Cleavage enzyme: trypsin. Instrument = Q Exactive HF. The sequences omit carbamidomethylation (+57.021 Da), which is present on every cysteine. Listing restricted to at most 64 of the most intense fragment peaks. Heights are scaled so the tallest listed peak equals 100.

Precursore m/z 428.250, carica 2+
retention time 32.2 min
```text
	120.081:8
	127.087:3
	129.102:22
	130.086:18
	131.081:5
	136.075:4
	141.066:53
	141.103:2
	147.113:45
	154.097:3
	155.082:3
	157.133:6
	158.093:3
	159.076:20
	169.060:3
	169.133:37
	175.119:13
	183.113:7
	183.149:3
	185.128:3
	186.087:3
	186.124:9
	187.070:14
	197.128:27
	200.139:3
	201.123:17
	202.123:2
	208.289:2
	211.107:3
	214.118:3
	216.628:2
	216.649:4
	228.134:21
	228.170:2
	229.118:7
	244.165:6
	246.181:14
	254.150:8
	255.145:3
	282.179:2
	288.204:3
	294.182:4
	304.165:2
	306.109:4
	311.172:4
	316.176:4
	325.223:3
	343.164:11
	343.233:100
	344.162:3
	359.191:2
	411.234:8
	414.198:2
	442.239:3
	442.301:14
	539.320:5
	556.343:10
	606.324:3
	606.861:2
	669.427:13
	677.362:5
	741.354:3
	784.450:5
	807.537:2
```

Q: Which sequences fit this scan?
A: ADLNVPVK
Reliability: high

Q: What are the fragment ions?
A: 129.102: y1-H2O | 130.086: y1-NH3 | 147.113: y1 | 159.076: a2 | 169.060: b2-H2O | 169.133: internal VP-CO | 186.124: internal NV-CO | 187.070: b2 | 197.128: internal VP | 200.139: internal LN-CO | 201.123: internal DL-CO | 214.118: internal NV | 228.134: internal LN | 228.170: y2-H2O | 229.118: internal DL | 246.181: y2 | 311.172: internal NVP | 325.223: y3-H2O | 343.233: y3 | 414.198: b4 | 442.301: y4 | 539.320: y5-NH3 | 556.343: y5 | 669.427: y6 | 784.450: y7

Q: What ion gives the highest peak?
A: You are looking at y3 at m/z 343.233, which corresponds to the last 3 residues (PVK), charge 1+.

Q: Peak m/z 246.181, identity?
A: The peak at m/z 246.181 comes from y2, that is, the last 2 residues (VK), charge 1+.